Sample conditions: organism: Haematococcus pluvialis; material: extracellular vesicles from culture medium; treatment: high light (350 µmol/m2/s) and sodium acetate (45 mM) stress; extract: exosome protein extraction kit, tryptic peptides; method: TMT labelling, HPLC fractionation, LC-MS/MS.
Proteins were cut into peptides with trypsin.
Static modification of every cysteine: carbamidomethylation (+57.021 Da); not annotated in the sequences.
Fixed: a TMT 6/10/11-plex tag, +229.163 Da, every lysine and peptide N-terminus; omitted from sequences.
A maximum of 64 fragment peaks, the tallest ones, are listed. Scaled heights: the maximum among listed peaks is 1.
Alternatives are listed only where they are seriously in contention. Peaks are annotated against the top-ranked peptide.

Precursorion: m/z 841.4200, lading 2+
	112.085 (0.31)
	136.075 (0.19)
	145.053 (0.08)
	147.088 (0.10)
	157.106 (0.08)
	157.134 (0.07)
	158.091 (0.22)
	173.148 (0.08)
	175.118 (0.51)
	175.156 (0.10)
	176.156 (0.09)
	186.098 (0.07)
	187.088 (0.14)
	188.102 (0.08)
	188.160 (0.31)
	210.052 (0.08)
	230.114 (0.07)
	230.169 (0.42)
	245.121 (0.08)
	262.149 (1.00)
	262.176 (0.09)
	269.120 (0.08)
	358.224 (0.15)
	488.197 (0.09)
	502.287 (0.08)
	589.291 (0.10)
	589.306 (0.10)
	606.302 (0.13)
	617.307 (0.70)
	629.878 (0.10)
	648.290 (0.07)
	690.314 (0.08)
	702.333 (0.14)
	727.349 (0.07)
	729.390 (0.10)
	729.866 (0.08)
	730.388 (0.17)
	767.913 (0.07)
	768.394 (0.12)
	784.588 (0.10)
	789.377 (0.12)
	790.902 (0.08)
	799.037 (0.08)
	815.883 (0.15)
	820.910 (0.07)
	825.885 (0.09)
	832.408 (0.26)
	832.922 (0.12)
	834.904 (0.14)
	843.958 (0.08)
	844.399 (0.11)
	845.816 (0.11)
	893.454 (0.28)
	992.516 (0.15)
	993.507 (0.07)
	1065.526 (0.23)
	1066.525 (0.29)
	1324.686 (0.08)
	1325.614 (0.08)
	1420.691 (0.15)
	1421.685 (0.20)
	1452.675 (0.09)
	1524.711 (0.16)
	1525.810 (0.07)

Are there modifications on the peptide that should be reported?
Nope.

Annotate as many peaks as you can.
y1 +R (175.118); y2 +S (262.149); y7 (690.314); y8 +V (789.377); y10 +LY (1065.526); b1 +Q (358.224); b3 +GS (502.287); b4 +D (617.307); b5 +L (730.388); b6 +Y (893.454); b7 +V (992.516); b12 (1420.691); y1-H2O (157.106); y1-NH3 (158.091); y2-NH3 (245.121); a4 (589.306); precursor-H2O 2+ (832.408); imm R-NH3 (112.085); imm Y (136.075); cleaved tag (230.169); y10 isotope (1066.525); b12 isotope (1421.685)

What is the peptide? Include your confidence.
QGSDLYVANAGDSR
Probability correct: 99%
Lower-ranked matches: none